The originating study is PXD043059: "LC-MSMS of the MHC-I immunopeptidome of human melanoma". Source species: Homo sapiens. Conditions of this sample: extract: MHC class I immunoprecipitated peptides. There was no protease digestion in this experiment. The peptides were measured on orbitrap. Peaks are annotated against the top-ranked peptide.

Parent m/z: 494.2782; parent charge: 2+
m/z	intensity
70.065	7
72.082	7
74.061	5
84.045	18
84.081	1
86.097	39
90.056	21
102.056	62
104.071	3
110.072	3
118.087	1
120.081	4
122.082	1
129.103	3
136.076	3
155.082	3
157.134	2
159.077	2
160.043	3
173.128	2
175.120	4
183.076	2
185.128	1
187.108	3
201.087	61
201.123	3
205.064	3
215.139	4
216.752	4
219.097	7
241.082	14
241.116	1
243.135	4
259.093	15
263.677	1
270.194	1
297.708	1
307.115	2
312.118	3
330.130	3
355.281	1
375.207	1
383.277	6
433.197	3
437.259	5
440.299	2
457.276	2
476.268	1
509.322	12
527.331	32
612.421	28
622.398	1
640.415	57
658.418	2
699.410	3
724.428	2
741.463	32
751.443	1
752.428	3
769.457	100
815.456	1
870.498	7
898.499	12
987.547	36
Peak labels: y1 at 90.056 | y2 at 219.097 | b2 at 270.194 | b3 at 383.277 | b4 at 440.299 | b5 at 527.331 | b6 at 640.415 | b7 at 769.457 | b8 at 898.499 | y2-H2O at 201.087 | y3-H2O at 330.130 | b5-H2O at 509.322 | b6-H2O at 622.398 | b7-H2O at 751.443 | b7-NH3 at 752.428 | a3 at 355.281 | a6 at 612.421 | a7 at 741.463 | p at 987.547 | SL-CO internal at 173.128 | SL internal at 201.123 | LE-CO internal at 215.139 | EE-H2O internal at 241.082 | LE internal at 243.135 | EE internal at 259.093 | immonium E-H2O at 84.045 | immonium L/I at 86.097 | immonium E at 102.056
Ranked matches:
#1 RLLGSLEEA (99%)
Mods: none
Formula: C42H74N12O15
Calculated mass: 986.5397 Da
Matched intensity: 85%
Bonds covered: 7 of 8
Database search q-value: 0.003
From protein: Rootletin (CROCC, Q5TZA2)
Position in protein: 1365-1373